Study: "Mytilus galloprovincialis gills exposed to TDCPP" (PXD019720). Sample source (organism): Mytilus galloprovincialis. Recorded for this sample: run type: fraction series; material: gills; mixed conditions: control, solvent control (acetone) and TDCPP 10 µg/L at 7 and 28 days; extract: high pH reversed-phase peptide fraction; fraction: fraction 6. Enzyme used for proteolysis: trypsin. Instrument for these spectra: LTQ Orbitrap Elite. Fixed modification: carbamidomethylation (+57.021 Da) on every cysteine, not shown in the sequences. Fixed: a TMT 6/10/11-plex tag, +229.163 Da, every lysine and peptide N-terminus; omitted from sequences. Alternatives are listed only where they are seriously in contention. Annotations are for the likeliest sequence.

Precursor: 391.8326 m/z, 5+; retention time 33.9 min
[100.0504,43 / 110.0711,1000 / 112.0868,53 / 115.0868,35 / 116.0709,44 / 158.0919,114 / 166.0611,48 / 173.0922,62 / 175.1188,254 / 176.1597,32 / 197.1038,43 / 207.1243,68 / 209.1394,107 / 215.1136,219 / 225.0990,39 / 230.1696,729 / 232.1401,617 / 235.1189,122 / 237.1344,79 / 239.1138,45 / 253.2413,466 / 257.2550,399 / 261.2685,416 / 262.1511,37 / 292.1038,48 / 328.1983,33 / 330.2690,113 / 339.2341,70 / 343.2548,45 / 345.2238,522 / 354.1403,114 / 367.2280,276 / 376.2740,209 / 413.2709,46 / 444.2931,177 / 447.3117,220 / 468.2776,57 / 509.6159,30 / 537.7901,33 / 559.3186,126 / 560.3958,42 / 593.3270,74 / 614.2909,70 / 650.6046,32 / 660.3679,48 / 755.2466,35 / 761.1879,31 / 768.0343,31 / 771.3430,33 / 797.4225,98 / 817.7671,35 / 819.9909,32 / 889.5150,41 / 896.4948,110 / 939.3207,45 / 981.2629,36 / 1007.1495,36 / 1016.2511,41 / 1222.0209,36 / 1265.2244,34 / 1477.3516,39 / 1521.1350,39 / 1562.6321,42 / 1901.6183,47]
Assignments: 110.0711 -> imm H, 230.1696 -> whole tag, 232.1401 -> y2, 345.2238 -> y3, 367.2280 -> b1, 175.1188 -> y1, 215.1136 -> y2-17, 444.2931 -> y4, 559.3186 -> y5, 235.1189 -> internal-PH, 158.0919 -> y1-17, 354.1403 -> internal-HTD, 896.4948 -> y8, 209.1394 -> internal-HV-28, 797.4225 -> y7, 237.1344 -> internal-HV, 339.2341 -> a1, 207.1243 -> internal-PH-28, 468.2776 -> b2, 112.0868 -> imm R-17, 660.3679 -> y6, 413.2709 -> b3(2+), 239.1138 -> internal-HT, 328.1983 -> y3-17
Suggested sequence: HTKPHVHTDVIGR
Assignment confidence: 99%
Next best: n/a
Mods: only the fixed ones
Error: -0.0 ppm
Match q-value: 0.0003
Organism: Mytilus galloprovincialis